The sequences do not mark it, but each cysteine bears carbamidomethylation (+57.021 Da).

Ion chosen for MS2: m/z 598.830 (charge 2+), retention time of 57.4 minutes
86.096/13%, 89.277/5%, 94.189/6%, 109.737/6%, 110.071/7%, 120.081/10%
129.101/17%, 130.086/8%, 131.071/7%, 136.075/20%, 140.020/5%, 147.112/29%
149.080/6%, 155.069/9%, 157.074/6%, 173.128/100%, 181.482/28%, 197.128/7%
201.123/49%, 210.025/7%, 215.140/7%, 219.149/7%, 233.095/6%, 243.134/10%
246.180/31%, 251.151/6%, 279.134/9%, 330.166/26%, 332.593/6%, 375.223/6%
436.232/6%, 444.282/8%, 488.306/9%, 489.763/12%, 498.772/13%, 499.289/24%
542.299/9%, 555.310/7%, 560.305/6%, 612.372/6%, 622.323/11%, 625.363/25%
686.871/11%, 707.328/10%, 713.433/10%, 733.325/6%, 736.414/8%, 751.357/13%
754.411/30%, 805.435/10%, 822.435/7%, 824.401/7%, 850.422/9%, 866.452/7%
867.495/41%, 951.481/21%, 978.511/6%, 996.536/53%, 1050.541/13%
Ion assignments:
* 86.10 = imm L/I
* 110.07 = imm H
* 129.10 = y1-18
* 130.09 = y1-17
* 147.11 = y1
* 173.13 = a2
* 201.12 = b2
* 215.14 = int. LE-28
* 243.13 = int. LE
* 246.18 = y2
* 251.15 = int. HI
* 330.17 = b3
* 375.22 = y3
* 488.31 = y4
* 489.76 = y8-18^2
* 498.77 = y8^2
* 555.31 = y9^2
* 625.36 = y5
* 754.41 = y6
* 822.44 = b7
* 867.50 = y7
* 951.48 = b8
* 978.51 = y8-18
* 996.54 = y8
* 1050.54 = b9
Proposed peptides: {"SLELEHIEVK": 0.99}
Matched intensity: 64%; Cleavages seen: 9 of 9; Source protein: Leucine--tRNA ligase, cytoplasmic (LARS1, Q9P2J5); Protein's organism: Homo sapiens; Precursor neutral mass: 1195.645 Da; Specificity: one end was not made by the enzyme; Stretches of unproven order: none

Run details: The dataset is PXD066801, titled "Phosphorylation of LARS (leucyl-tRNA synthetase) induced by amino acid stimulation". Species of origin: Homo sapiens. Recorded for this sample: strain: HEK293T; material: cells; genotype: overexpression of FLAG-tagged LARS; extract: anti-FLAG affinity purification, in-gel digest of LARS band. Peptides were produced with trypsin as the protease. Mass spectrometer used: Orbitrap Eclipse.